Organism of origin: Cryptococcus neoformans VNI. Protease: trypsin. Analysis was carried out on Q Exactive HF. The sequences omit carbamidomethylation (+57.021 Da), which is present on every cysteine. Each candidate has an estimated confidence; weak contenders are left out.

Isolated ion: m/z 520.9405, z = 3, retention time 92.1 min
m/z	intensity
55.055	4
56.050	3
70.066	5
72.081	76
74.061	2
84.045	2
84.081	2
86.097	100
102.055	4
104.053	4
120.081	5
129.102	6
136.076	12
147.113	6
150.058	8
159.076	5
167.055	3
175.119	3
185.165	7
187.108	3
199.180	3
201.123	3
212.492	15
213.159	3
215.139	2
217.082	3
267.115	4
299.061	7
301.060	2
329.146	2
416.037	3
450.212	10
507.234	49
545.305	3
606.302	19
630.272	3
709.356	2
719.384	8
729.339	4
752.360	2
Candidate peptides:
1) ASEINDVILVGGMSR, secure, 99%
Formula: C65H113N19O23S | Cleavages seen: 8 of 14 | Organism: Cryptococcus neoformans | Neutral mass: 1559.800 Da | Order not shown by the fragments: A1-S2, E3-D6, G12-S14
Ions assigned:
55.055	4	?
56.050	3	?
70.066	5	?
72.081	76	immonium V
74.061	2	?
84.045	2	immonium E-H2O
84.081	2	?
86.097	100	immonium L/I
102.055	4	immonium E
104.053	4	immonium M
120.081	5	?
129.102	6	?
136.076	12	?
147.113	6	?
150.058	8	?
159.076	5	b2
167.055	3	?
175.119	3	y1
185.165	7	internal VI-CO
187.108	3	?
199.180	3	?
201.123	3	?
212.492	15	?
213.159	3	internal VI
215.139	2	?
217.082	3	internal SE
267.115	4	?
299.061	7	?
301.060	2	?
329.146	2	internal NDV
416.037	3	?
450.212	10	y4
507.234	49	y5
545.305	3	?
606.302	19	y6
630.272	3	b6
709.356	2	?
719.384	8	y7
729.339	4	b7
752.360	2	?